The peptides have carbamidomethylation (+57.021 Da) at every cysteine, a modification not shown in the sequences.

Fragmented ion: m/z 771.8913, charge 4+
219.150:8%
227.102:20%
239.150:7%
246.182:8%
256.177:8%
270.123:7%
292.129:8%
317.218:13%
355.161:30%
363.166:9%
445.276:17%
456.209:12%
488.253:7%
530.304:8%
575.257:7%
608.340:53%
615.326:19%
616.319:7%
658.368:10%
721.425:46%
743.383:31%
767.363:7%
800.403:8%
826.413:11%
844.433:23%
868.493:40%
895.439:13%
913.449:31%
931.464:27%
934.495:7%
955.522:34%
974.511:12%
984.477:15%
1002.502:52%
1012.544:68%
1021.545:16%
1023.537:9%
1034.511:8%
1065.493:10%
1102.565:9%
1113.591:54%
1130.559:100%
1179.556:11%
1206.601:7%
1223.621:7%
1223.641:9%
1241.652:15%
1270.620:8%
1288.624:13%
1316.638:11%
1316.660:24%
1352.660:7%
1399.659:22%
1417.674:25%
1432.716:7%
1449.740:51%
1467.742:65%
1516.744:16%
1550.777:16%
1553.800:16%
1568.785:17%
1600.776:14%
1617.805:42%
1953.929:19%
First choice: VRFPDQTSAQWTVTPEQTGSFLYQAVK
Match confidence: confident
Runners-up: none
PTMs: none | Elemental formula: C140H210N36O43 | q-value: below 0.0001 | Protein match: TUG ubiquitin-like domain-containing protein (SMACR_04581, A0A8S9A758) | Order taken from the database: V1-R2, F3-D5, P15-E16, V26-K27
Identified fragments:
mz,ion
1130.559,b10
1012.544,y9
1467.742,y13
1113.591,y10
608.340,y5
1002.502,b9
1449.740,y13-H2O
721.425,y6
1617.805,b14
868.493,y7
955.522,y8
743.383,b6
913.449,b8-H2O
355.161,internal-PEQ
931.464,b8
1417.674,b12
844.433,b7
1399.659,b12-H2O
227.102,internal-PE
1953.929,b17-H2O
615.326,b5
445.276,y4
1568.785,y14
1516.744,b13
1550.777,y14-H2O
984.477,b9-H2O
1241.652,y11
1600.776,b14-NH3
317.218,y3
456.209,internal-TPEQ
974.511,a9
1316.638,b11
826.413,b7-H2O
1102.565,a10
1223.641,y11-H2O
363.166,internal-YQA
292.129,internal-YQ
256.177,b2
246.182,y2
800.403,b14-H2O²⁺
488.253,internal-WTVT
239.150,b2-NH3

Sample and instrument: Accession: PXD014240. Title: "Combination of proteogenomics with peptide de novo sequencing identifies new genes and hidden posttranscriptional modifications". In terms of species, the sample is from Sordaria macrospora. Recorded for this sample: strain: R19027 (wild type); genotype: wild type; genome: PRJNA391581; material: mycelium; time: 7 days; medium: BMM liquid medium; method: trypsin digestion, pH 8. Cleavage enzyme: trypsin.